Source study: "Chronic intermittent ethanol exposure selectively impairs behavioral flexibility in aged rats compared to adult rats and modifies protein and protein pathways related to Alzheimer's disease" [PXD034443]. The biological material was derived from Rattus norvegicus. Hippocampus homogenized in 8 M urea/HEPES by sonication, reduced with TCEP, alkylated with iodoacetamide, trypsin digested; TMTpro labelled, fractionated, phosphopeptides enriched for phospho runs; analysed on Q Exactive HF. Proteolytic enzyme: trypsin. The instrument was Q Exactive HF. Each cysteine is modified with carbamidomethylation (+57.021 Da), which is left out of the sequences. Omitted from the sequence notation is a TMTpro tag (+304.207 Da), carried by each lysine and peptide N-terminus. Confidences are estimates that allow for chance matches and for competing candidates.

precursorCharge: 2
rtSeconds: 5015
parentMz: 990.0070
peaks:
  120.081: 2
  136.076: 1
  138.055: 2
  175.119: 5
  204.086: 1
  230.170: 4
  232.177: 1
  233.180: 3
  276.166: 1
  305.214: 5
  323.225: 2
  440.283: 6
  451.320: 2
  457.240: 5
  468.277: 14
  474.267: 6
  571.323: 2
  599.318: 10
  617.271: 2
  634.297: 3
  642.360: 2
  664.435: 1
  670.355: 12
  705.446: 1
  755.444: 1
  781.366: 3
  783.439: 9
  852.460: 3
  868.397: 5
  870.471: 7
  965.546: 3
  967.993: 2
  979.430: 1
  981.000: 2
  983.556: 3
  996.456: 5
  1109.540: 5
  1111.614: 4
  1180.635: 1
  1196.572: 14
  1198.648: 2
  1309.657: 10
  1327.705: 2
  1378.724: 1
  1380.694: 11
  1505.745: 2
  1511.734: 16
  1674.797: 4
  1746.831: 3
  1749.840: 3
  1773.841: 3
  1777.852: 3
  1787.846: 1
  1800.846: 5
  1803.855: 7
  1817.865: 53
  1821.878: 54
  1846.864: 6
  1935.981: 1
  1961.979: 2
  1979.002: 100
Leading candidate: YMALSLQSFCPTTR (0.99)
Theoretical neutral mass: 1977.9977 Da | Error: +0.9 ppm | Matched intensity: 63% | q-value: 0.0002 | Organism: Rattus norvegicus | Precursor neutral mass: 1977.999 Da
Assigned peaks: 1979.002 = parent, 1511.734 = y13, 468.277 = b1, 1196.572 = y10, 670.355 = b3, 1380.694 = y12, 1309.657 = y11, 599.318 = b2, 783.439 = b4, 870.471 = b5, 440.283 = a1, 474.267 = y4, 868.397 = y7, 175.119 = y1, 305.214 = tag ion, 996.456 = y8, 1109.540 = y9, 457.240 = y4-NH3, 1111.614 = b7, 983.556 = b6, 852.460 = b5-H2O, 634.297 = y5, 965.546 = b6-H2O, 781.366 = y6, 981.000 = parent-H2O^2+, 617.271 = y5-NH3, 120.081 = imm(F), 1198.648 = b8, 1505.745 = b10, 1327.705 = b9-H2O, 571.323 = a2, 642.360 = a3, 755.444 = a4, 136.076 = imm(Y), 1180.635 = b8-H2O, 979.430 = y8-NH3, 276.166 = y2